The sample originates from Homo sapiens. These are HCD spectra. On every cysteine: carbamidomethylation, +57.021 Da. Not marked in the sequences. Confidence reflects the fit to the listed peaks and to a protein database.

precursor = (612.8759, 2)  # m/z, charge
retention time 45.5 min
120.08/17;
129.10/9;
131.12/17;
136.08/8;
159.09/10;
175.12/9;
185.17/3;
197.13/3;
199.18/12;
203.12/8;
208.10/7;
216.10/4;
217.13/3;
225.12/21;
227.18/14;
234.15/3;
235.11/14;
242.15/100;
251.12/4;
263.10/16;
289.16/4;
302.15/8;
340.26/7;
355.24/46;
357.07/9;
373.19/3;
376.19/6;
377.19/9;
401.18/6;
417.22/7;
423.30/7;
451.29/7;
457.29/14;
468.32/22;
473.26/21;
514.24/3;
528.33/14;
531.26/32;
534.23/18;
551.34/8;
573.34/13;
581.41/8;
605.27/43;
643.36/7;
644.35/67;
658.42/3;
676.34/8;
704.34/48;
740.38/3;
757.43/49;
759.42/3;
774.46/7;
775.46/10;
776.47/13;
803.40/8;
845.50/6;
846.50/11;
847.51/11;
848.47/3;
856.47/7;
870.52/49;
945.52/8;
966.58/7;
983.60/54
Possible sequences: {"LQILILNQNR": "very strong"}
Elemental formula: C54H97N17O15; Monoisotopic mass: 1223.7350 Da; Error: +1.8 ppm; Matched intensity: 53%; Backbone bonds with an ion: 8 of 9; Source protein: Toll-like receptor 5 (TLR5, O60602); Position in protein: 450-459; Protein's organism: Homo sapiens; Observed mass: 1223.737 Da; Stretches of unproven order: L1-Q2
Assigned peaks: 175.12 -> y1 +R | 289.16 -> y2 +N | 417.22 -> y3 +Q | 531.26 -> y4 +N | 644.35 -> y5 +L | 757.43 -> y6 +I | 870.52 -> y7 +L | 983.60 -> y8 +I | 242.15 -> b2 +LQ | 355.24 -> b3 +I | 468.32 -> b4 +L | 581.41 -> b5 +I | 514.24 -> y4-NH3 | 966.58 -> y8-NH3 | 225.12 -> b2-NH3 | 451.29 -> b4-NH3 | 199.18 -> int IL-CO | 227.18 -> int IL | 340.26 -> int ILI